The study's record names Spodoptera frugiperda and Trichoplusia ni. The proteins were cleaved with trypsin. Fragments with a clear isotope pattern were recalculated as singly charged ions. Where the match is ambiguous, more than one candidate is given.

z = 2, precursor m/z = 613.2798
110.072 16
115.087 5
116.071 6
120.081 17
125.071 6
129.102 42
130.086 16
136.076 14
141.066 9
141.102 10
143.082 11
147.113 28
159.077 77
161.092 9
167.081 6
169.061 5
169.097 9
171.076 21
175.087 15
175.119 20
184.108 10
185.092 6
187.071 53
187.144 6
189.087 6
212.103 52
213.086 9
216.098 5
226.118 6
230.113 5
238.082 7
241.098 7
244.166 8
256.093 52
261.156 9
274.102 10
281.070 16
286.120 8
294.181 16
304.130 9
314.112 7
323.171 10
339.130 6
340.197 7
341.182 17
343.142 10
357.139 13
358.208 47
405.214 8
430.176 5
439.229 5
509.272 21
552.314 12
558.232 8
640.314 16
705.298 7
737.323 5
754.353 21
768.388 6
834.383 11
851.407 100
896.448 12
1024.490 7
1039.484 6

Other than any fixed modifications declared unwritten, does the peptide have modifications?
No.

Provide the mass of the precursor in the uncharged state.
The m/z less the proton mass (1.00728), all multiplied by 2, is 1224.545 Da.

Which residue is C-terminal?
K = lysine.

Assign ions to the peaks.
[(147.113, "y1"), (294.181, "y2"), (509.272, "y4"), (640.314, "y5"), (754.353, "y6"), (851.407, "y7"), (1039.484, "y9"), (187.071, "b2"), (274.102, "b3"), (129.102, "y1-H2O"), (130.086, "y1-NH3"), (405.214, "y3-NH3"), (737.323, "y6-NH3"), (834.383, "y7-NH3"), (169.061, "b2-H2O"), (256.093, "b3-H2O"), (357.139, "b4-H2O"), (159.077, "a2"), (161.092, "internal ST-CO"), (171.076, "internal ST-H2O"), (184.108, "internal PN-CO"), (189.087, "internal ST"), (212.103, "internal PN"), (216.098, "internal SQ"), (343.142, "internal PNM"), (430.176, "internal PNMS"), (558.232, "internal PNMSQ"), (705.298, "internal PNMSQF"), (120.081, "F immonium")]

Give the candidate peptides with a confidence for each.
DASTPNMSQFK (prob. 0.99)

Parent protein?
SFRICE_002289 (SFRICE_002289, A0A2H1WPJ2, Spodoptera frugiperda), residues 637 to 647 (shared; other genes: 2).

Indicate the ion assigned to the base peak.
The peak at m/z 851.407 is y7: the last 7 residues (PNMSQFK), charge 1+.

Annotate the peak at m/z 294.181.
m/z 294.181 is labelled y2, which refers to the last 2 residues (FK), charge 1+.